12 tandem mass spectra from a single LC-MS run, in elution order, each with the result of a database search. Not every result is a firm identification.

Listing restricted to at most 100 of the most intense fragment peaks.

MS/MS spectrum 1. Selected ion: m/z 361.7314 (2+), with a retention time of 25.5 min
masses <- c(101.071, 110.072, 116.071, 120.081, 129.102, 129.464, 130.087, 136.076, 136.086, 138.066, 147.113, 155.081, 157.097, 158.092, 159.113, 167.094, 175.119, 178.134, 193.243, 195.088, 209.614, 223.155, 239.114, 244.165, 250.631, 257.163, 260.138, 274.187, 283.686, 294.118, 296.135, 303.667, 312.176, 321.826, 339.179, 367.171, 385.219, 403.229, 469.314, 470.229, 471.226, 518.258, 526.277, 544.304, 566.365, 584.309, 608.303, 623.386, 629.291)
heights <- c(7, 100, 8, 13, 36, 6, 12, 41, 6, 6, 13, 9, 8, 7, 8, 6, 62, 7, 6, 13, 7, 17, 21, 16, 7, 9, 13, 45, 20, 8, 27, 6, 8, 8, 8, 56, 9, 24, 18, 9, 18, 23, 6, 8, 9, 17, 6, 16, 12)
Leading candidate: VGPPKPK
Reliability: near certain, 98%
Could also be: -
Calculated mass: 721.4487 Da; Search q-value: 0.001; Cleavage: one end was not made by the enzyme
Annotated peaks: 147.113 = y1, 244.165 = y2, 469.314 = y4, 566.365 = y5, 283.686 = y5^2, 623.386 = y6, 157.097 = b2, 130.087 = y1-17, 129.102 = a2

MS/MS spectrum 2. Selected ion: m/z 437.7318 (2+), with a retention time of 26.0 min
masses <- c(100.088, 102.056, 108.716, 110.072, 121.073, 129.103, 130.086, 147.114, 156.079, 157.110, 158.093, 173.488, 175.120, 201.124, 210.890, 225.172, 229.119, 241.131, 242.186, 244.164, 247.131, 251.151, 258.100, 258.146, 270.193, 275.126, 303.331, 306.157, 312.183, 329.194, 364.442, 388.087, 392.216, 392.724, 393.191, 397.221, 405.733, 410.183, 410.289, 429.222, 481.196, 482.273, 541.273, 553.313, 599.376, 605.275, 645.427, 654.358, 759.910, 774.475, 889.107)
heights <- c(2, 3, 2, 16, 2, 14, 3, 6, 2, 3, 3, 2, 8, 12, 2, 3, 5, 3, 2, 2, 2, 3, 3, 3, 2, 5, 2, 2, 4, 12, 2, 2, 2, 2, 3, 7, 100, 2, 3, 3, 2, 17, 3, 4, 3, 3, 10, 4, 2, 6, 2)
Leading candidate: RLPDAM[+15.9949]R
Reliability: toss-up, 40%
Could also be: -
Annotated peaks: 175.120 = y1, 393.191 = y3, 605.275 = y5, 270.193 = b2, 482.273 = b4, 553.313 = b5, 157.110 = y1-18, 158.093 = y1-17, 329.194 = y3-64, 541.273 = y5-64, 654.358 = y6-64, 405.733 = precursor-64^2, 429.222 = precursor-17^2

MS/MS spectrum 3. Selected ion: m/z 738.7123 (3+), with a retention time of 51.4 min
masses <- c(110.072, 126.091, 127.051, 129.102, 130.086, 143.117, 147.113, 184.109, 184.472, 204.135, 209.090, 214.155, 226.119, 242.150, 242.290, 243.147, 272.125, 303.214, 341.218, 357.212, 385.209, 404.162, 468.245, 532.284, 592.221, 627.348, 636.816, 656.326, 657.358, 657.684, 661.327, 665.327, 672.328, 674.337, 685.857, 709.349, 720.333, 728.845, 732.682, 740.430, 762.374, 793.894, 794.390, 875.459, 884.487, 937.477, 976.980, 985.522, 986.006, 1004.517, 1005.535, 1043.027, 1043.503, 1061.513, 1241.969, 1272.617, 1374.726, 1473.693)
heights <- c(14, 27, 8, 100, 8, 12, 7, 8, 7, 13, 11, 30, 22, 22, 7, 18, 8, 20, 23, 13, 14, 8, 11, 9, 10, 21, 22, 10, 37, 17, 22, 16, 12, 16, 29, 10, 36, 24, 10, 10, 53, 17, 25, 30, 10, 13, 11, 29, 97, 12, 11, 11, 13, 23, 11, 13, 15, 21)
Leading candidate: KNPSSIIGSGPNGEITENDRK picked at isotope +1
Reliability: near certain, 99%
Could also be: -
Calculated mass: 2212.1084 Da; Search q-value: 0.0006
Annotated peaks: 147.113 = y1, 303.214 = y2, 532.284 = y4, 661.327 = y5, 762.374 = y6, 875.459 = y7, 1004.517 = y8, 1061.513 = y9, 1272.617 = y11, 636.816 = y11^2, 665.327 = y12^2, 1473.693 = y14, 793.894 = y15^2, 937.477 = y18^2, 986.006 = y19^2, 1043.027 = y20^2, 243.147 = b2, 627.348 = b6, 740.430 = b7, 884.487 = b9, 129.102 = y1-18, 130.086 = y1-17, 1043.503 = y9-18, 656.326 = y12-18^2, 728.845 = y14-17^2, 976.980 = y19-18^2, 226.119 = b2-17, 272.125 = internal PSS, 385.209 = internal PSSI, 794.390 = y15^2 isotope

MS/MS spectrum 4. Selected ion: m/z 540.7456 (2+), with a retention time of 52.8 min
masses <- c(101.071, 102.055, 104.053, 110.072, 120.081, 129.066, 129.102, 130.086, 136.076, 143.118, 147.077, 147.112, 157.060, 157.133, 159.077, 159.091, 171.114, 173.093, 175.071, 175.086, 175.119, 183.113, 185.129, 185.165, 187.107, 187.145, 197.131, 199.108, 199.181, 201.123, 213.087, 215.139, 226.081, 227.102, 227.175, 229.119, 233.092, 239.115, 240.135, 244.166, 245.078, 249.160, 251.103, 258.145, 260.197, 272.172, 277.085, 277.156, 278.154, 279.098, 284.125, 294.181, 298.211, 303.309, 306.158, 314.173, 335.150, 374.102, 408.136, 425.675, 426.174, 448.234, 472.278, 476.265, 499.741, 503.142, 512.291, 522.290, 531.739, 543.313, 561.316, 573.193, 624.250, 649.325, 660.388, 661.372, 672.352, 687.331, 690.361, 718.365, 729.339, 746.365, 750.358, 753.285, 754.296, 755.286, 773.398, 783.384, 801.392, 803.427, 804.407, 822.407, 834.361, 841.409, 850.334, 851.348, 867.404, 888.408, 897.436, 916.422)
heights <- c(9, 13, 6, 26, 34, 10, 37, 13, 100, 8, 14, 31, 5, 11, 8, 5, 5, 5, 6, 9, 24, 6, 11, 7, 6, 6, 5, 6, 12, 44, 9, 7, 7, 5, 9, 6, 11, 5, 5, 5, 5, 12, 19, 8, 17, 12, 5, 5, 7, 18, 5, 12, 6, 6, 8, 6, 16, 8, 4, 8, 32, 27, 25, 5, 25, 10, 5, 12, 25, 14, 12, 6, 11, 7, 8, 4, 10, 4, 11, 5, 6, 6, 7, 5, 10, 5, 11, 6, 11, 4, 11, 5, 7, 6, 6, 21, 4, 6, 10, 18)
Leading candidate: YDEEAPDLK picked at isotope +1
Reliability: very likely, 90%
Could also be: -
Calculated mass: 1078.4819 Da; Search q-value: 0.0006
Annotated peaks: 147.112 = y1, 260.197 = y2, 472.278 = y4, 543.313 = y5, 672.352 = y6, 801.392 = y7, 916.422 = y8, 279.098 = b2, 408.136 = b3, 129.102 = y1-18, 130.086 = y1-17, 783.384 = y7-18, 251.103 = a2, 531.739 = precursor-17^2, 284.125 = internal APD, 102.055 = E immonium, 136.076 = Y immonium

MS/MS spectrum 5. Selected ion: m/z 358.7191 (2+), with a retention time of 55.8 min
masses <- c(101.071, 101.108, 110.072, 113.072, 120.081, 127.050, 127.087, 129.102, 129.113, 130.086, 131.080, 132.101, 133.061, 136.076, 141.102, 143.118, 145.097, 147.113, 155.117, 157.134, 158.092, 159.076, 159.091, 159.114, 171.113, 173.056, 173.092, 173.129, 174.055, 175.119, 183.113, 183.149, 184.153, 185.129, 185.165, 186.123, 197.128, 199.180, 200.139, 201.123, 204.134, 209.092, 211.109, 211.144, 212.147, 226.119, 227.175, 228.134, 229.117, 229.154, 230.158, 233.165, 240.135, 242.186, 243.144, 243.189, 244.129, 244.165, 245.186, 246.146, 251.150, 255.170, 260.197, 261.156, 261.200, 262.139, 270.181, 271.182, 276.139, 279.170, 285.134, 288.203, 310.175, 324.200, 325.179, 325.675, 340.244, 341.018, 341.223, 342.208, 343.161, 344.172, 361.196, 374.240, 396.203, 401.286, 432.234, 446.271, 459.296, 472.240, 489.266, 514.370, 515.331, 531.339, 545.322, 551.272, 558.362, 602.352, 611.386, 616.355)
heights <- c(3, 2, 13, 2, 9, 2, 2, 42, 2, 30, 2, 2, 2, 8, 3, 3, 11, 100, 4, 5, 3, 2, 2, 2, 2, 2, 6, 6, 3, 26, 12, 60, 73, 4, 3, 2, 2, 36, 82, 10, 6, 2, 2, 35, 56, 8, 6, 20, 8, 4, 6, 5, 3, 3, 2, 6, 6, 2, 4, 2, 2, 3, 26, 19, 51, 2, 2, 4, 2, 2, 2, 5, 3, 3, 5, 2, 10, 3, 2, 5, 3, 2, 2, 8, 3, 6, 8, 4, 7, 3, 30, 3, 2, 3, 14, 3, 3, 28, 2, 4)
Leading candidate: KVDIGGK
Reliability: near certain, 98%
Could also be: -
Calculated mass: 715.4228 Da; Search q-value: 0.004; Cleavage: one end was not made by the enzyme
Annotated peaks: 147.113 = y1, 204.134 = y2, 261.156 = y3, 374.240 = y4, 489.266 = y5, 129.102 = y1-18, 130.086 = y1-17, 186.123 = y2-18, 243.144 = y3-18, 244.129 = y3-17, 472.240 = y5-17, 211.144 = b2-17, 101.108 = a1, 228.134 = internal IGG, 343.161 = internal DIGG

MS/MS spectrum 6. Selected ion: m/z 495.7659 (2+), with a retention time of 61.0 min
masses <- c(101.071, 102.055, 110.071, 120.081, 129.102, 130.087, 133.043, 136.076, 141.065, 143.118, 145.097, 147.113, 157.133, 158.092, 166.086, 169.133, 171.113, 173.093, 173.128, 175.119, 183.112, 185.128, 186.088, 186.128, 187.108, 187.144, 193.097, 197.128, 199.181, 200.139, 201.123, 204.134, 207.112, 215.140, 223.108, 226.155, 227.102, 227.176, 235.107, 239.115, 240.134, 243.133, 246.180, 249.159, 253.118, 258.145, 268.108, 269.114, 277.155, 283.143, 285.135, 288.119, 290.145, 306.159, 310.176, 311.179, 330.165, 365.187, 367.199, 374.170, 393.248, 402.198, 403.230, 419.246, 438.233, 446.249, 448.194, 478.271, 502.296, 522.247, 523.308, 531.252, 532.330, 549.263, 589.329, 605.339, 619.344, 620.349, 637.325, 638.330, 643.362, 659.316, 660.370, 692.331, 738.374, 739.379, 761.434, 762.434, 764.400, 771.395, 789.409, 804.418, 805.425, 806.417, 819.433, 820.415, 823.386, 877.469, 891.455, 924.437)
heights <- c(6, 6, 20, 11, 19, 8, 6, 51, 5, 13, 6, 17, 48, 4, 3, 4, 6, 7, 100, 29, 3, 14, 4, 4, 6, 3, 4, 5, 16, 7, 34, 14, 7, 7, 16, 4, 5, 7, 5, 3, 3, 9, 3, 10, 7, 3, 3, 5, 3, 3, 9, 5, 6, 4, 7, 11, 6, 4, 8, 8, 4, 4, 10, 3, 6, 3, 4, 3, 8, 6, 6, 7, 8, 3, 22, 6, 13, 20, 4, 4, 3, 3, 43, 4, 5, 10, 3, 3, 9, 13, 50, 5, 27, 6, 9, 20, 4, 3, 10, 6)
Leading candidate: SLEASVIDR picked at isotope +1
Reliability: near certain, 99%
Could also be: -
Calculated mass: 988.5189 Da; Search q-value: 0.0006
Annotated peaks: 175.119 = y1, 290.145 = y2, 403.230 = y3, 502.296 = y4, 589.329 = y5, 660.370 = y6, 789.409 = y7, 201.123 = b2, 330.165 = b3, 158.092 = y1-17, 771.395 = y7-18, 183.112 = b2-18, 173.128 = a2, 240.134 = internal ASV-18, 258.145 = internal ASV, 288.119 = internal EAS, 102.055 = E immonium

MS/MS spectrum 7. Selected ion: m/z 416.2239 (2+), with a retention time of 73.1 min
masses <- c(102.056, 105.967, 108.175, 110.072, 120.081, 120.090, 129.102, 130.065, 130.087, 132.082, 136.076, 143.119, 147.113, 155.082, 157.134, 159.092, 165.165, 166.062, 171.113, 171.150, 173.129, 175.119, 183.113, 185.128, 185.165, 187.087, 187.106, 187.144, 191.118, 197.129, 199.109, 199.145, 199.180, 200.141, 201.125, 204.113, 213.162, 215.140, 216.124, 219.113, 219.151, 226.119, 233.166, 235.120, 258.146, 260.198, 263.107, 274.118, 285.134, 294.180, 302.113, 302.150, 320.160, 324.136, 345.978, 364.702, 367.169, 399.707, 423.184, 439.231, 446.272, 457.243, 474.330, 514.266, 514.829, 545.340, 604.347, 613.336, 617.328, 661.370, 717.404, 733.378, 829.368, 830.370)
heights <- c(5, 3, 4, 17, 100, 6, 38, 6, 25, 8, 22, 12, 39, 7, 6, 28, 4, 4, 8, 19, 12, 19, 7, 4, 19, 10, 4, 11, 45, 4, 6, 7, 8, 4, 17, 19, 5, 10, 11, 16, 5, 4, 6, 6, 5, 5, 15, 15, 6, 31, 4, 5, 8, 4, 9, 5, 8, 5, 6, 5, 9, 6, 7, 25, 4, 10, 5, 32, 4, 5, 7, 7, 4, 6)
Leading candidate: AFVGYFK
Reliability: near certain, 98%
Could also be: -
Calculated mass: 830.4327 Da; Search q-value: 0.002; Cleavage: one end was not made by the enzyme
Annotated peaks: 147.113 = y1, 294.180 = y2, 457.243 = y3, 514.266 = y4, 613.336 = y5, 219.113 = b2, 129.102 = y1-18, 130.087 = y1-17, 439.231 = y3-18, 191.118 = a2, 320.160 = internal VGY, 120.081 = F immonium, 136.076 = Y immonium

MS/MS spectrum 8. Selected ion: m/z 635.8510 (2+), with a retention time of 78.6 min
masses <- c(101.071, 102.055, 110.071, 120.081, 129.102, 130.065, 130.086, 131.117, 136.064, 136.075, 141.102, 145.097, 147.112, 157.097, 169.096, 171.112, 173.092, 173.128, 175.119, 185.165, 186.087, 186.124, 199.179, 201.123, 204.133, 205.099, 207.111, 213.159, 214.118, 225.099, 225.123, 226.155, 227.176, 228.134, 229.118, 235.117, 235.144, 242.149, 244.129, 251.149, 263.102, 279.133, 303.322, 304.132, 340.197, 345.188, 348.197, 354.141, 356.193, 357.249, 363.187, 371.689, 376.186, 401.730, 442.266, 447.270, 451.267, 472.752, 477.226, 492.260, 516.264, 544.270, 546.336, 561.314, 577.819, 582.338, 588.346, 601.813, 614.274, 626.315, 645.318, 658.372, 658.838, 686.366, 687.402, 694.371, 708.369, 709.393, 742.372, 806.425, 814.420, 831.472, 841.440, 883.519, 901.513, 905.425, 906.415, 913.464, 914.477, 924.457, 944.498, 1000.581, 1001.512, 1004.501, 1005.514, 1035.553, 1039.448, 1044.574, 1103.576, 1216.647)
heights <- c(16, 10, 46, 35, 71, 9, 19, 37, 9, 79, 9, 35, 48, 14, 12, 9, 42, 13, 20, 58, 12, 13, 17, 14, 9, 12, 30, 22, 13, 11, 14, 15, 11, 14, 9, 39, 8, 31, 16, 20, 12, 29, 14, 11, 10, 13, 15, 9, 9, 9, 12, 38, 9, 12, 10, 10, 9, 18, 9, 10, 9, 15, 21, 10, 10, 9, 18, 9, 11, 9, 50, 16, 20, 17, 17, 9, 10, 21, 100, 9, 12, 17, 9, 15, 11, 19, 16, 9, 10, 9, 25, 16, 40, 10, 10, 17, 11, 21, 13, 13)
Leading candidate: GVIGPC[+57.0215]VATGLAR
Reliability: very likely, 85%
Could also be: -
Calculated mass: 1269.6863 Da; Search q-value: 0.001; Cleavage: one end was not made by the enzyme
Annotated peaks: 175.119 = y1, 588.346 = y6, 944.498 = y9, 472.752 = y9^2, 1001.512 = y10, 157.097 = b2, 492.260 = y10-18^2, 129.102 = a2

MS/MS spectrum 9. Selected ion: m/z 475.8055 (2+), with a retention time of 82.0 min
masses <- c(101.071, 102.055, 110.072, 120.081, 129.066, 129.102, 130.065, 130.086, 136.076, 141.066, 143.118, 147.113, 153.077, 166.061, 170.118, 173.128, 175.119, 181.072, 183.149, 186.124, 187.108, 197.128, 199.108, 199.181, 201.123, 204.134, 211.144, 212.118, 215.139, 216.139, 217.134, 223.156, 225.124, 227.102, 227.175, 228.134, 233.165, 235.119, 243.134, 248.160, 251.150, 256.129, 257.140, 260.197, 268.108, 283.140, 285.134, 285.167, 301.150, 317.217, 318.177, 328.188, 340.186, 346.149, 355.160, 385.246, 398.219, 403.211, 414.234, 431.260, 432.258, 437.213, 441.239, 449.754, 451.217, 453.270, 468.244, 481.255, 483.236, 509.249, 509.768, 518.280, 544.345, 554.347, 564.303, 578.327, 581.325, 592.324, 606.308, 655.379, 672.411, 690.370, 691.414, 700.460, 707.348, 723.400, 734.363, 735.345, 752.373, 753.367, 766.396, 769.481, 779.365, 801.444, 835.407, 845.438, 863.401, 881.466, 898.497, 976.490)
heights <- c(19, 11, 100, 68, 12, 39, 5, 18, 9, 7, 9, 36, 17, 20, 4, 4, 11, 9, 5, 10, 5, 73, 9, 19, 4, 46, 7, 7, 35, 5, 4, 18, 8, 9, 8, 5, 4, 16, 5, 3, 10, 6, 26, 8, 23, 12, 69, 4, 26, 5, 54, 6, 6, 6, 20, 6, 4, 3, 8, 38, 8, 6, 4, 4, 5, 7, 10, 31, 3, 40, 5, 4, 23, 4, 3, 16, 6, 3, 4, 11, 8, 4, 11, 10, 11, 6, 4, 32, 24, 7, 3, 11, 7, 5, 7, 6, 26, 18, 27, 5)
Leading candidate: no confident match

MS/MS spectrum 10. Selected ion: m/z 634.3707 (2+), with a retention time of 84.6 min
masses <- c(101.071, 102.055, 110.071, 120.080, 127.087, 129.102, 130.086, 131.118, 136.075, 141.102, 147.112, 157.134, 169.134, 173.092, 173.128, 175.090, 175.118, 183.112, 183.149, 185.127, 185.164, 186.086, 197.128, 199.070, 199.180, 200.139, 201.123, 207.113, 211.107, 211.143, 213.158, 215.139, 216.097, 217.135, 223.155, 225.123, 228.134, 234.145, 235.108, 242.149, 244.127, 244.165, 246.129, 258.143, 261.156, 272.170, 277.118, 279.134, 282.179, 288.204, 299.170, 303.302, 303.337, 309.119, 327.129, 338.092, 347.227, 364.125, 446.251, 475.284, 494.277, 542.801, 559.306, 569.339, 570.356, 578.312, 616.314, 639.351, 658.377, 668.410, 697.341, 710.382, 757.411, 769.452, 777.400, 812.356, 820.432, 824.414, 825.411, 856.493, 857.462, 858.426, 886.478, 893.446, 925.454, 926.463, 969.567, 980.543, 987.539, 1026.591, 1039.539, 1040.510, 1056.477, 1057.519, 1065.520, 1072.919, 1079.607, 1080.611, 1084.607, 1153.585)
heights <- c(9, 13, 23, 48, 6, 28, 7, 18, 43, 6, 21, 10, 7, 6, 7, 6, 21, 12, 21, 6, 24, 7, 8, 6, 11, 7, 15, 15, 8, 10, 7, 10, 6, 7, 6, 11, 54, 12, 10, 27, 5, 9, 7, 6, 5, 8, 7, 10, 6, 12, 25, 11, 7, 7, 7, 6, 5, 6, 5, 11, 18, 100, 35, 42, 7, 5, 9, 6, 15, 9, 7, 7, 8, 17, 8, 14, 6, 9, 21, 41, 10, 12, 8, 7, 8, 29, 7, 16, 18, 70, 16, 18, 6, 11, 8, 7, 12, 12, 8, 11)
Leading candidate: LQGLSTVPSIPR
Reliability: near certain, 99%
Could also be: -
Calculated mass: 1266.7296 Da; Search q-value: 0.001; Cleavage: one end was not made by the enzyme
Annotated peaks: 175.118 = y1, 272.170 = y2, 569.339 = y5, 668.410 = y6, 769.452 = y7, 856.493 = y8, 969.567 = y9, 1026.591 = y10, 242.149 = b2, 299.170 = b3, 225.123 = b2-17, 101.071 = Q immonium

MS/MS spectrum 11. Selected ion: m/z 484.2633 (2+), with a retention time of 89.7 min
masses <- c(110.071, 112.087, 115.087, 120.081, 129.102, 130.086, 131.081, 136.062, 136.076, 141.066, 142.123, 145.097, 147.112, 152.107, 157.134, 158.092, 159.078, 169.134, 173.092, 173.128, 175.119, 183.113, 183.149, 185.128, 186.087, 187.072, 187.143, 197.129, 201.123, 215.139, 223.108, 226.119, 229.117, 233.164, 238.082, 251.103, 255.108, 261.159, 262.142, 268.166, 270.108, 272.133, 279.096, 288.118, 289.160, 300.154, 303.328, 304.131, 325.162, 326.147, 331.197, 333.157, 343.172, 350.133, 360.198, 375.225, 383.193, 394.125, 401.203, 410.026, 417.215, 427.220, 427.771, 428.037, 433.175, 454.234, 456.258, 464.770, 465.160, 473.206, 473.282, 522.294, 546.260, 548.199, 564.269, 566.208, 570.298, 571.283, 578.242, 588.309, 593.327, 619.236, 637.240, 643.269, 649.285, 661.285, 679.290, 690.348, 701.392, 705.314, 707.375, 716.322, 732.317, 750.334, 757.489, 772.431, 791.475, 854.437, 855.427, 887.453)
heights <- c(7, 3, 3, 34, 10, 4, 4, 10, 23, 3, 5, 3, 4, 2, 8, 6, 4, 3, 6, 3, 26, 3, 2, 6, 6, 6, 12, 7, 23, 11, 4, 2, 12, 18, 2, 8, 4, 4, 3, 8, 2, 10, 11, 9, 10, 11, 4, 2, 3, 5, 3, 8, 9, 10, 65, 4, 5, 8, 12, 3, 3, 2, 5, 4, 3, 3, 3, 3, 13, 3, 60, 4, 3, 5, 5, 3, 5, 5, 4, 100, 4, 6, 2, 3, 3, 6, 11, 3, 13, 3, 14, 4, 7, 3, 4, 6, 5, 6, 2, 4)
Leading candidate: LFNAFLDK
Reliability: very likely, 90%
Could also be: -
Calculated mass: 966.5175 Da; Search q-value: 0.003; Cleavage: one end was not made by the enzyme
Annotated peaks: 147.112 = y1, 262.142 = y2, 375.225 = y3, 522.294 = y4, 593.327 = y5, 707.375 = y6, 854.437 = y7, 261.159 = b2, 129.102 = y1-18, 130.086 = y1-17, 690.348 = y6-17, 233.164 = a2, 120.081 = F immonium

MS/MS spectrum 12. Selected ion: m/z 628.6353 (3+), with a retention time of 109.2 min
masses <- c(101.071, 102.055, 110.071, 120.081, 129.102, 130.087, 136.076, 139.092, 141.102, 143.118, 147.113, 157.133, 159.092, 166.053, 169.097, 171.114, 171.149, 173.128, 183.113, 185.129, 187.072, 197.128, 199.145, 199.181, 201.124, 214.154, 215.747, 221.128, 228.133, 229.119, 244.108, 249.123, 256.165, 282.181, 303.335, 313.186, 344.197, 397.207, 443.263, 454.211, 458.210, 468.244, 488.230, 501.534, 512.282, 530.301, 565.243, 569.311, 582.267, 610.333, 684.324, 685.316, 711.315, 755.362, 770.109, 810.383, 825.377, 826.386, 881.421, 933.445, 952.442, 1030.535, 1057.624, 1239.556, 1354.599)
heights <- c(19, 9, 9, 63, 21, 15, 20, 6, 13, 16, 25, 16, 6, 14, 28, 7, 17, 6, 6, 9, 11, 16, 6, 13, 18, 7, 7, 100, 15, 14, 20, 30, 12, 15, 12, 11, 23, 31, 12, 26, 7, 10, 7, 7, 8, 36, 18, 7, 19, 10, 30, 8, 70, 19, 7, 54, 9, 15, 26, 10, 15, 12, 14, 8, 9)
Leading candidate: TFPALDATDAAVEQC[+57.0215]FK
Reliability: near certain, 99%
Could also be: -
Calculated mass: 1882.8771 Da; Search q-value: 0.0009; Cleavage: one end was not made by the enzyme
Annotated peaks: 147.113 = y1, 454.211 = y3, 582.267 = y4, 711.315 = y5, 810.383 = y6, 881.421 = y7, 952.442 = y8, 1239.556 = y11, 1354.599 = y12, 249.123 = b2, 530.301 = b5, 129.102 = y1-18, 130.087 = y1-17, 565.243 = y4-17, 512.282 = b5-18, 221.128 = a2, 141.102 = internal PA-28, 143.118 = internal AV-28, 157.133 = internal AL-28, 169.097 = internal PA, 171.114 = internal AV, 185.129 = internal AL, 187.072 = internal DA, 201.124 = internal LD-28, 229.119 = internal LD, 282.181 = internal PAL, 397.207 = internal PALD, 468.244 = internal PALDA, 101.071 = Q immonium, 102.055 = E immonium, 120.081 = F immonium

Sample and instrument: Proteolytic enzyme: trypsin. Note that fragmentation was by HCD.